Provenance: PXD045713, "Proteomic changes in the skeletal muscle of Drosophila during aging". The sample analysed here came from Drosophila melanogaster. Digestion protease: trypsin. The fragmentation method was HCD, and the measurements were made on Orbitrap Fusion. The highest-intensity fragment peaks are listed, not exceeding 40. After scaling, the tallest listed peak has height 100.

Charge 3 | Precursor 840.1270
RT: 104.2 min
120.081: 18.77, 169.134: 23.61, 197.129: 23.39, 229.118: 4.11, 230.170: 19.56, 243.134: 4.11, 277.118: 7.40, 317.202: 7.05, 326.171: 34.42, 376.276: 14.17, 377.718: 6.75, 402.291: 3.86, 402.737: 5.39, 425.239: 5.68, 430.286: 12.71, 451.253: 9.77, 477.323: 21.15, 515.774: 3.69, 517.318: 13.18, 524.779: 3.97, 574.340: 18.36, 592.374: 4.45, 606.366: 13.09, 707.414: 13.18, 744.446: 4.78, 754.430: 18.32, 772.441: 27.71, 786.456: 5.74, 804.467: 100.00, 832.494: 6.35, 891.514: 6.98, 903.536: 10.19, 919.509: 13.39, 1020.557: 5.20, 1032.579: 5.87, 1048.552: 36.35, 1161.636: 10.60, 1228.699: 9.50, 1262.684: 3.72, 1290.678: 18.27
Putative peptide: (+229.16)-SISGPTFELEPVEVPTETK(+229.16)
Chance of being right: 0.99
Bonds covered: 16 of 18
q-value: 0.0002
Assignments:
m/z 804.467: y_5
m/z 1048.552: b_8
m/z 326.171: int EPV
m/z 772.441: b_6
m/z 169.134: int PV-CO
m/z 197.129: int PV
m/z 477.323: y_2
m/z 230.170: tag ion
m/z 120.081: Imm-F
m/z 574.340: b_4
m/z 754.430: b_6-H2O
m/z 1290.678: b_10
m/z 376.276: y_1
m/z 919.509: b_7
m/z 517.318: b_3
m/z 707.414: y_4
m/z 606.366: y_3
m/z 430.286: b_2
m/z 1161.636: b_9
m/z 903.536: y_6
m/z 1228.699: y_9
m/z 277.118: int FE
m/z 317.202: b_1
m/z 891.514: a_7
m/z 1032.579: y_7
m/z 786.456: y_5-H2O
m/z 425.239: int PVEV
m/z 402.737: y_5++
m/z 1020.557: a_8
m/z 744.446: a_6
m/z 243.134: int EL
m/z 229.118: int VE
m/z 402.291: a_2
m/z 1262.684: a_10